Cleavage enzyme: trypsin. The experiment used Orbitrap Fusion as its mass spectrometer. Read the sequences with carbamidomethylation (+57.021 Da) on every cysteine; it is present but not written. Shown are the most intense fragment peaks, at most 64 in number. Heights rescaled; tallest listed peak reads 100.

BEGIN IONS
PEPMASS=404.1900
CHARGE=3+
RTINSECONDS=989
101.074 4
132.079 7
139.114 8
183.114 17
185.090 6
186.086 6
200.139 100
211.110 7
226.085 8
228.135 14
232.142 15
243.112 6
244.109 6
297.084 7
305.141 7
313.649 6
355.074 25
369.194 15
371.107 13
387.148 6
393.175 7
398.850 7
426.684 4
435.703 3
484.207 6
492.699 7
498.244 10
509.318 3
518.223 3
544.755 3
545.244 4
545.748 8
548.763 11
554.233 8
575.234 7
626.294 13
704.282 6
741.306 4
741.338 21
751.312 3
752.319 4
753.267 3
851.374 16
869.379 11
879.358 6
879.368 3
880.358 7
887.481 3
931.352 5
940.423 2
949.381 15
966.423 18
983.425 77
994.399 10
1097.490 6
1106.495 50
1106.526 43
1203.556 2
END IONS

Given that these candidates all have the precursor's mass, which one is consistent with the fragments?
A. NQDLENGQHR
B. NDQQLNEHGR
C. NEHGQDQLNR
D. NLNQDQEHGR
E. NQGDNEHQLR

(D)
Matching b and y ions: 2 for A, 4 for B, 1 for C, 10 for D and 2 for E.

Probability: 0.99
Fragment assignments: 200.139 [a2], 983.425 [y8], 741.338 [y6], 851.374 [y7-H2O], 369.194 [y3], 232.142 [y2], 228.135 [b2], 626.294 [y5], 548.763 [y9^2], 869.379 [y7], 498.244 [y4], 211.110 [b2-NH3], 305.141 [y5-NH3^2], 313.649 [y5^2], 426.684 [y7-NH3^2]